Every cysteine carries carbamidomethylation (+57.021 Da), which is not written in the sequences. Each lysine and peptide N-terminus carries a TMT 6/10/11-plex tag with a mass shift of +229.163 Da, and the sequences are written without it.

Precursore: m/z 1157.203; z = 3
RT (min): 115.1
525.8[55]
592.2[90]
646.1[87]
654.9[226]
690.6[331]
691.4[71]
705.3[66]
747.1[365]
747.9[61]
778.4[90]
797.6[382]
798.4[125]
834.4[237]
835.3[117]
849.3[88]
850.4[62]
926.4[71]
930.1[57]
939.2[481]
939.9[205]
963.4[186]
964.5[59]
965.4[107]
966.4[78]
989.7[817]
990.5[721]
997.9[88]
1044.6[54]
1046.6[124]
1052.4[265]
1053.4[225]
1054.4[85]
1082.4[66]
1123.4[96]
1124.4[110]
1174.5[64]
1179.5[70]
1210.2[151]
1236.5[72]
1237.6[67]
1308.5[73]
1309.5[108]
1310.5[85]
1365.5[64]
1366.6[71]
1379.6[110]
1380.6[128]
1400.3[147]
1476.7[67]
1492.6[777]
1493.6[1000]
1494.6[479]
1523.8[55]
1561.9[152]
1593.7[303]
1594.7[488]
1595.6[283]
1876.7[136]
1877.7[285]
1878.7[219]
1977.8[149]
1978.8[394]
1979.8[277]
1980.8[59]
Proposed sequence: SM(+15.99)ANEANSEEAITPQQSAELASMELNESSR
Chance of being right: 99%
Close rivals: n/a
Modifications: oxidation on M2
Formula: C136[13C]4H230N39[15N]O58S2
Calculated mass: 3468.5824 Da
Cleavages seen: 18 of 29
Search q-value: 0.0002
Species: Homo sapiens
Observed mass: 3468.587 Da
Order not fixed by the main ion series: S1-E5, P14-Q16, S17-A18, N26-R30
Annotation:
525.8[55] "b8^2"
592.2[90] "y5"
646.1[87] "none"
654.9[226] "b10^2"
690.6[331] "b11^2"
691.4[71] "none"
705.3[66] "y6"
747.1[365] "none"
747.9[61] "none"
778.4[90] "b5"
797.6[382] "b13^2"
798.4[125] "none"
834.4[237] "y7"
835.3[117] "y7 isotope"
849.3[88] "b6"
850.4[62] "b6 isotope"
926.4[71] "none"
930.1[57] "y17-18^2"
939.2[481] "y17^2"
939.9[205] "none"
963.4[186] "b7"
964.5[59] "b7 isotope"
965.4[107] "y8"
966.4[78] "y8 isotope"
989.7[817] "y18^2"
990.5[721] "none"
997.9[88] "none"
1044.6[54] "none"
1046.6[124] "none"
1052.4[265] "y9"
1053.4[225] "y9 isotope"
1054.4[85] "none"
1082.4[66] "none"
1123.4[96] "y10"
1124.4[110] "none"
1174.5[64] "b20^2"
1179.5[70] "b9"
1210.2[151] "none"
1236.5[72] "y11"
1237.6[67] "y11 isotope"
1308.5[73] "b10"
1309.5[108] "b23-18^2"
1310.5[85] "none"
1365.5[64] "y12"
1366.6[71] "none"
1379.6[110] "b11"
1380.6[128] "none"
1400.3[147] "none"
1476.7[67] "none"
1492.6[777] "b12"
1493.6[1000] "none"
1494.6[479] "none"
1523.8[55] "y14"
1561.9[152] "none"
1593.7[303] "b13"
1594.7[488] "none"
1595.6[283] "none"
1876.7[136] "y17"
1877.7[285] "none"
1878.7[219] "none"
1977.8[149] "y18"
1978.8[394] "none"
1979.8[277] "none"
1980.8[59] "none"

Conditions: The sample material stems from Homo sapiens. Experimental condition: run type: fraction series; strain: Jurkat; material: cells; health: T-cell acute lymphoblastic leukemia cell line; time: 4 hours; tmt channels: vehicle (DMSO) x3, ALV1 1 µM, ALV2 1 µM; fraction: 4. Protease used: trypsin. Recorded with CID fragmentation (instrument: Orbitrap Fusion Lumos). The fragment scans are low resolution (about ±0.5 m/z).